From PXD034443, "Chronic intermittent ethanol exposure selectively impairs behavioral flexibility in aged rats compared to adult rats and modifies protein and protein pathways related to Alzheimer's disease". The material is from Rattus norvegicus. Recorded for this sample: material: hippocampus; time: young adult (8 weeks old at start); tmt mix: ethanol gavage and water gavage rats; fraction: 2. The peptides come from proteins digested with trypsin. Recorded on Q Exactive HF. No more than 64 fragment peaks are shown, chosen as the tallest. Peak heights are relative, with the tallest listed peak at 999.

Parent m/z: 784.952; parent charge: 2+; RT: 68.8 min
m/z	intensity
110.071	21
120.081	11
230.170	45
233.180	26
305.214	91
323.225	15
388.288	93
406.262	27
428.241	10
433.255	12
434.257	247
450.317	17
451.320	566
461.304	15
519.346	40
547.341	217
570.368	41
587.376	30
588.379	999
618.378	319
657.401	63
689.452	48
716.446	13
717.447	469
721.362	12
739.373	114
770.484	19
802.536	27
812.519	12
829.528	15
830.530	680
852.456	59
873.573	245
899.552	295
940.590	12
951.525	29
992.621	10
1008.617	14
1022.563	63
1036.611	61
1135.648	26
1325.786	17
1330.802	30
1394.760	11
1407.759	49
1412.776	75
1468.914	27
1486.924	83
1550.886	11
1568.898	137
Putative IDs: {"[TMTpro]-EIAVLC[Trioxidation]HK[TMTpro]": "90%"}
Theoretical neutral mass: 1567.8889 Da; Protein: Amphiphysin (Amph, O08838); Protein's organism: Rattus norvegicus; Precursor neutral mass: 1567.889 Da
Marked peaks: 588.379 y2; 830.530 b5; 451.320 y1; 717.447 b4; 618.378 b3; 434.257 b1; 547.341 b2; 1568.898 p; 739.373 y3; 305.214 cleaved tag; 1022.563 y6; 852.456 y4; 689.452 a4; 570.368 y2-H2O; 519.346 a2; 951.525 y5; 802.536 a5; 406.262 a1; 1135.648 y7; 110.071 imm H; 721.362 y3-H2O; 812.519 b5-H2O